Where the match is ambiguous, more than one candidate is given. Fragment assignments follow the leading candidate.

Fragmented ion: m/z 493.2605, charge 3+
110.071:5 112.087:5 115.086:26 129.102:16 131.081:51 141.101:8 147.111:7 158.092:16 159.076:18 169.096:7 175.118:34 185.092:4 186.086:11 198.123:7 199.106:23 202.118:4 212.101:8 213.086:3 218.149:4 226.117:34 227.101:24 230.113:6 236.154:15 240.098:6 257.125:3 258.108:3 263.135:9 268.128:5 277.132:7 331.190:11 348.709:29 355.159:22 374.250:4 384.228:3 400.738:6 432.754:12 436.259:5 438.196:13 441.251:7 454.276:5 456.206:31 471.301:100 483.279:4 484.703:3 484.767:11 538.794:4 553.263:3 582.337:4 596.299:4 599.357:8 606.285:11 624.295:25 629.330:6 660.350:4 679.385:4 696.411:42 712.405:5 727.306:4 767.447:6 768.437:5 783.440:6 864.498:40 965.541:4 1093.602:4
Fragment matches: 471.301 -> y4 | 131.081 -> a2 | 696.411 -> y6 | 864.498 -> y8 | 226.117 -> internal PQ | 175.118 -> y1 | 456.206 -> internal PEQT | 348.709 -> y6^2+ | 624.295 -> internal PEQTPA | 227.101 -> internal PE | 199.106 -> internal TP | 355.159 -> internal PEQ | 159.076 -> b2 | 158.092 -> y1-NH3 | 236.154 -> y4^2+ | 432.754 -> y8^2+ | 141.101 -> internal AP-CO | 212.101 -> internal QT-H2O | 599.357 -> y5 | 198.123 -> internal PQ-CO | 169.096 -> internal AP | 230.113 -> internal QT | 767.447 -> y7 | 240.098 -> internal EQ-H2O | 454.276 -> y4-NH3 | 112.087 -> imm R-NH3 | 582.337 -> y5-NH3 | 202.118 -> internal QT-CO | 965.541 -> y9 | 483.279 -> y9^2+ | 374.250 -> y3 | 538.794 -> y10-NH3^2+ | 1093.602 -> y10 | 679.385 -> y6-NH3 | 660.350 -> y12^2+ | 384.228 -> y7^2+ | 258.108 -> internal EQ
Possible identities:
1. SAPEQTPAPQPAKR, very high, 99%
Mass error: -6.0 ppm
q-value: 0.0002
Protein match: Chlorite dismutase (cld2, A0A0K2GDB5)
Protein positions: 2-15
Taxon: Nitrospira moscoviensis
Residues whose order the peaks leave open: S1-A2, P3-E4, A12-K13

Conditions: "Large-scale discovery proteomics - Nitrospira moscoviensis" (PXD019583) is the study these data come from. Sample organism: Nitrospira moscoviensis. The sample: run type: fraction series; strain: M-1; genome: NZ_CP011801.1; material: cells; medium: NOB mineral salts medium with nitrite; setting: membrane bioreactor, steady state; extract: soluble protein fraction, high pH reversed-phase fractionated; fraction: high pH fraction 2. For digestion, trypsin was used. Run on Q Exactive.